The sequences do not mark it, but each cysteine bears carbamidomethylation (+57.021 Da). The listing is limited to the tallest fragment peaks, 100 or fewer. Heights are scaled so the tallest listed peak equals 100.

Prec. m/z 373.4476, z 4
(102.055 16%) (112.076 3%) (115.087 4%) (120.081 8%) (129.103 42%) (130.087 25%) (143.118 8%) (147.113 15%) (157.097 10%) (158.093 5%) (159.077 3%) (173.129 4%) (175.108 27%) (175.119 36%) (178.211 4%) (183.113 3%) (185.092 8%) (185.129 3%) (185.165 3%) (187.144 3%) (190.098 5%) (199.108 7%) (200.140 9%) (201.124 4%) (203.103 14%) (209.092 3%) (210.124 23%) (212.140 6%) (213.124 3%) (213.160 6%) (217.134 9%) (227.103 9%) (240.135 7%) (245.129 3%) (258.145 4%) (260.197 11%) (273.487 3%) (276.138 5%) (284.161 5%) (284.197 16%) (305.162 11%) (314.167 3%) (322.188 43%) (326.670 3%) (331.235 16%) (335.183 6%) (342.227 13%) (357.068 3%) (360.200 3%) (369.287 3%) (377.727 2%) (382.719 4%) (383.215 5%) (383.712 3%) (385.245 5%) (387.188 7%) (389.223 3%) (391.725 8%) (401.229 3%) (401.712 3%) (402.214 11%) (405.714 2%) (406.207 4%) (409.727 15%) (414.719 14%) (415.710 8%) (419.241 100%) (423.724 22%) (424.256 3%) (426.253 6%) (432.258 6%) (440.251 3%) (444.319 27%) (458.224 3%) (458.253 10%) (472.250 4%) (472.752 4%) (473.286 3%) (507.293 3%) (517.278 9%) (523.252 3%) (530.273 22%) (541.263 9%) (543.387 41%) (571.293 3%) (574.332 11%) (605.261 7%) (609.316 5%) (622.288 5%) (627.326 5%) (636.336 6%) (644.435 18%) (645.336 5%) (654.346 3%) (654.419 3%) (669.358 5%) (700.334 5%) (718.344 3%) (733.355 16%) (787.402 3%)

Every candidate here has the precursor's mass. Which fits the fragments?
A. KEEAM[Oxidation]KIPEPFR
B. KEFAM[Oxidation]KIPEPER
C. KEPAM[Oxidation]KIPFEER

Option: A; peptide: KEEAM[Oxidation]KIPEPFR.

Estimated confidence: 0.99
Fragment annotation:
102.06	Imm-E
120.08	Imm-F
158.09	y1-NH3
175.12	y1
185.09	b3-H2O^2
210.12	y3^2
240.14	b2-H2O
258.15	b2
305.16	y2-NH3
314.17	y5-H2O^2
322.19	y2
387.19	b3
389.22	internal-M[Oxidation]KI
401.23	y3-H2O
402.21	y3-NH3
414.72	b7-H2O^2
419.24	y3
423.72	b7^2
458.22	b4
472.25	b8^2
472.75	b8^2 isotope
517.28	y8^2
530.27	y4-H2O
541.26	b5-CH4SO
605.26	b5
627.33	y5-H2O
645.34	y5
669.36	b6-CH4SO
733.36	b6